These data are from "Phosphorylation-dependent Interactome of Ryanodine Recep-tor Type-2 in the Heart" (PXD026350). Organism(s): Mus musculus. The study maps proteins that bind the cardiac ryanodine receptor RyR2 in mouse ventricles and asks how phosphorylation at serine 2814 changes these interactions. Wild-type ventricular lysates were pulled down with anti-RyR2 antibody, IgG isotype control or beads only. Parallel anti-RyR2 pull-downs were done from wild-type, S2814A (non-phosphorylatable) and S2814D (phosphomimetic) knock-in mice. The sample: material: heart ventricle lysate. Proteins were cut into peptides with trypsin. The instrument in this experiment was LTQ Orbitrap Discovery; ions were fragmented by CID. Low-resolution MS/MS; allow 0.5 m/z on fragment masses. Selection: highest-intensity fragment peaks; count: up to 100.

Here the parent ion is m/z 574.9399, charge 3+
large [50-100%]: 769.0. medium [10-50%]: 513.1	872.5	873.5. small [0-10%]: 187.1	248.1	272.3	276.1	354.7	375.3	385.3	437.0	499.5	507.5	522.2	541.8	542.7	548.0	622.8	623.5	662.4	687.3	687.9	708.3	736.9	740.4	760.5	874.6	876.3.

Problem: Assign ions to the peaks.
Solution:
m/z 276.1: y2+ +TR
m/z 522.2: y4+ +M[Oxidation]V
m/z 708.3: y5+ +W
m/z 622.8: y9++
m/z 687.3: y10++ +E
m/z 769.0: y11++ +Y
m/z 513.1: y11+++
m/z 187.1: b2+ +SV

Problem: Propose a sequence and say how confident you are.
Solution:
1. SVYEKM[Oxidation]FNWM[Oxidation]VTR - 99%

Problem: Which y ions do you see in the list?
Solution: y2, y4, y5, y9, y10 and y11.